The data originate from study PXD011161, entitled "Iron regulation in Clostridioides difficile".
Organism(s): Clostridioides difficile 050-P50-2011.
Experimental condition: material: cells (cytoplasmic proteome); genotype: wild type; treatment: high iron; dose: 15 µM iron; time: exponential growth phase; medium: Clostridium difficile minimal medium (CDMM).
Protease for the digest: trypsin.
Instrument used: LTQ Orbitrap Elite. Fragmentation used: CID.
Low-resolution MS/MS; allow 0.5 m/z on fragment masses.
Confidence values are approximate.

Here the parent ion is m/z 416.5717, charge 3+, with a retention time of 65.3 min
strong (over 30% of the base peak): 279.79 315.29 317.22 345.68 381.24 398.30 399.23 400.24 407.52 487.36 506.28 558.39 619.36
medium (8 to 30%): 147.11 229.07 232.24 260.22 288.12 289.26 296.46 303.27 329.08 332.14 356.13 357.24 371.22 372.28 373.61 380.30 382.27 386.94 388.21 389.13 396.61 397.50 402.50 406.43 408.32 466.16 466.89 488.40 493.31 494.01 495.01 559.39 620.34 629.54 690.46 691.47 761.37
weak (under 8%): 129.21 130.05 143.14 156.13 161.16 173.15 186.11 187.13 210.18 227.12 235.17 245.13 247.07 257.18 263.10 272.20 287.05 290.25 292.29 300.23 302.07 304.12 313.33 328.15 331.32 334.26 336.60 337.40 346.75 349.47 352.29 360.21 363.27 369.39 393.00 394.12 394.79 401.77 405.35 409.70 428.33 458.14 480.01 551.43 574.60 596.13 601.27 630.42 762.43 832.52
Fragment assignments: y1 +K (147.11) | y2 +L (260.22) | y3 +G (317.22) | y5 +AV (487.36) | y6 +A (558.39) | y6^2 (279.79) | y7 +A (629.54) | y7^2 (315.29) | y11^2 (493.31) | b2 +VY (263.10) | b3 +A (334.26) | b5 +GD (506.28) | b6 +I (619.36) | b7 +A (690.46) | b7^2 (345.68) | b8 +A (761.37) | b8^2 (381.24) | b9 +A (832.52) | b11^2 +VG (495.01) | y3-NH3 (300.23) | y4-H2O (398.30) | b2-H2O (245.13) | a2 (235.17) | y5 13C (488.40) | y6 13C (559.39) | b6 13C (620.34) | y7 13C (630.42) | b7 13C (691.47) | b8 13C (762.43)
Leading candidate: VYAGDIAAAVGLK [0.99]
Theoretical neutral mass: 1246.6921 Da
Explained intensity: 50%
Backbone bonds with an ion: 10 of 12
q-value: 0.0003
Protein's organism: Clostridioides difficile
Observed mass: 1246.693 Da